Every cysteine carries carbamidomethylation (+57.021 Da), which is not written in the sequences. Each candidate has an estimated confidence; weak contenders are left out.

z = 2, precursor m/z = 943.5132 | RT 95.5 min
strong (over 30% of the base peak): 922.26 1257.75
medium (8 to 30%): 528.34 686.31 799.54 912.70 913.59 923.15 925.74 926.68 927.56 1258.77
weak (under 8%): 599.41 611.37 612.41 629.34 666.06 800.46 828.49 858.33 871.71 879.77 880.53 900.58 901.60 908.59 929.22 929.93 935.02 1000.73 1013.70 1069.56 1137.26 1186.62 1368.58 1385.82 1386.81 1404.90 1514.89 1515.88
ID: [Carbamyl]-KTVEQPFTILSAPHFK
Conf.: 60%
Alternatives: K[Carbamyl]TVEQPFTILSAPHFK (20%)
Fragment matches, taking the likeliest candidate: 528.34 = y_4 | 599.41 = y_5 | 611.37 = b_5-H2O | 612.41 = b_5-NH3 | 629.34 = b_5 | 686.31 = y_6 | 799.54 = y_7 | 800.46 = y_7 13C | 912.70 = y_8 | 1013.70 = y_9 | 1069.56 = b_9-H2O | 1257.75 = y_11 | 1258.77 = y_11 13C | 1385.82 = y_12 | 1386.81 = y_12 13C | 1514.89 = y_13

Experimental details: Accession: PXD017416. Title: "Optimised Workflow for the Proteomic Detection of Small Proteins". The biological source of the sample is Bacillus subtilis subsp. subtilis str. 168. Protein cleavage by trypsin. The fragments were produced by CID. Expect fragment mass errors of up to 0.5 m/z.